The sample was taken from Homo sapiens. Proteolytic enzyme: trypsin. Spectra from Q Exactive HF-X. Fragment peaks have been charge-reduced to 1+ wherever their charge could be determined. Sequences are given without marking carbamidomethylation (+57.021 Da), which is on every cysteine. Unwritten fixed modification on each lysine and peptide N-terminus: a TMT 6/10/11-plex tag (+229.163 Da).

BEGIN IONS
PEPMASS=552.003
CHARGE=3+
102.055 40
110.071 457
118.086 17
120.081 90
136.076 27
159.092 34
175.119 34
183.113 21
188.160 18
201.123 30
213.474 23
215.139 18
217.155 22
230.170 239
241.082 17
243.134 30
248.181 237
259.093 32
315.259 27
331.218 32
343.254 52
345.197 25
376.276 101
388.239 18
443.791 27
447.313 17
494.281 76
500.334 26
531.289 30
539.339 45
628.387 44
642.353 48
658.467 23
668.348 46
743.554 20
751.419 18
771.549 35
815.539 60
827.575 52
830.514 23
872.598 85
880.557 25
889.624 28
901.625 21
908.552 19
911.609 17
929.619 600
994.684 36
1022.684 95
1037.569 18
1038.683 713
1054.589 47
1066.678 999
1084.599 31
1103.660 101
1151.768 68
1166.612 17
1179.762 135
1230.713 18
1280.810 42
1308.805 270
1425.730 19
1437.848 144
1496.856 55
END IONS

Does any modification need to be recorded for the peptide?
None.

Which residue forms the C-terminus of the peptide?
It is valine (V).

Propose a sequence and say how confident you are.
* KALTGHLEEVV (0.99)

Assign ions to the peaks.
102.06 Imm-E, 110.07 Imm-H, 118.09 y1+, 215.14 internal LT, 217.16 y2+, 230.17 cleaved tag, 241.08 internal EE-H2O, 243.13 internal LE, 259.09 internal EE, 658.47 b2+, 743.55 a3+, 771.55 b3+, 872.60 b4+, 901.63 a5+, 911.61 b5-H2O+, 929.62 b5+, 1038.68 a6+, 1066.68 b6+, 1151.77 a7+, 1179.76 b7+, 1280.81 a8+, 1308.81 b8+, 1437.85 b9+

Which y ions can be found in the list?
y1 and y2.

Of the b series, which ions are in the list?
b2, b3, b4, b5, b6, b7, b8 and b9.